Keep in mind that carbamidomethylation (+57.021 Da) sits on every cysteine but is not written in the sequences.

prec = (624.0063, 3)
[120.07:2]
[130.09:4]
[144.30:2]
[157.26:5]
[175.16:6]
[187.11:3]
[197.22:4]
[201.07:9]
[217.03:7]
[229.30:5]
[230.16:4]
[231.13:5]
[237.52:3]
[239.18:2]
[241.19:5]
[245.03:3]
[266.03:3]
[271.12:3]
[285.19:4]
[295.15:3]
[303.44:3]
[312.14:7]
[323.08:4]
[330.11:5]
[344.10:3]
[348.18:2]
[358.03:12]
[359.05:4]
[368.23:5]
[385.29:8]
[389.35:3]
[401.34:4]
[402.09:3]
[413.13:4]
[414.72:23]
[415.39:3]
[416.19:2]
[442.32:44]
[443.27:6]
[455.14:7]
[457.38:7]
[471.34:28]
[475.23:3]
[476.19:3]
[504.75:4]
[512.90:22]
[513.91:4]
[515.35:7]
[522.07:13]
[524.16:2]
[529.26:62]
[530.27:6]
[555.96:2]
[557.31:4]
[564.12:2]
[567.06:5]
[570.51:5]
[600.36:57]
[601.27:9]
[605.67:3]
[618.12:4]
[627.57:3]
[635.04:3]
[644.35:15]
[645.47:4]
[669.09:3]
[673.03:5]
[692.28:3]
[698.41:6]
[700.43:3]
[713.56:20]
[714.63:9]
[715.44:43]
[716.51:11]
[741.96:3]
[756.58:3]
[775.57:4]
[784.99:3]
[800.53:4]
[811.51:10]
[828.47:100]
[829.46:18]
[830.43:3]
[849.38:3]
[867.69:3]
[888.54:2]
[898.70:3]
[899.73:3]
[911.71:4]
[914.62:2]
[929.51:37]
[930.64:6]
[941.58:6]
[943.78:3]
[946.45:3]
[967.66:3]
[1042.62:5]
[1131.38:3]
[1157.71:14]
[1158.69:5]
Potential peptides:
1. [+43.0058]-RSEVEALITDLASGPLR - long shot, 30%
2. something else - likely, 70%
Measured neutral mass: 1868.997 Da
Peak labels: y8 or b7 = 828.47, y5 = 529.26, y6 = 600.36, y4 = 442.32, y9 = 929.51, b8++ = 471.34, y8++ or b7++ = 414.72, b9-H2O++ or y10-H2O++ = 512.90, y7 = 713.56, b5 = 644.35, b10 = 1157.71, y10++ or b9++ = 522.07, b6++ = 358.03, y8-NH3 or b7-NH3 = 811.51, y6 isotope = 601.27, y7 isotope = 714.63, y3 = 385.29, b4 = 515.35, b8 = 941.58, y5 isotope = 530.27, y9 isotope = 930.64, y1 = 175.16, y4 isotope = 443.27, y3-NH3 = 368.23, b10 isotope = 1158.69, b5 isotope = 645.47

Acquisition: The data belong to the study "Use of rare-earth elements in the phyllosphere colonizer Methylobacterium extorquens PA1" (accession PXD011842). The sample was taken from Methylorubrum extorquens PA1. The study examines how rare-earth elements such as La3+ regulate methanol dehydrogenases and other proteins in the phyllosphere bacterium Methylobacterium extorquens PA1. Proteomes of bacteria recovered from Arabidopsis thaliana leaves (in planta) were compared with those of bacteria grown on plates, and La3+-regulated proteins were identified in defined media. Sample details: strain: PA1; material: bacterial cells. Cleaved with trypsin. Acquired on Orbitrap Fusion with HCD. Fragment tolerance: 0.5 m/z.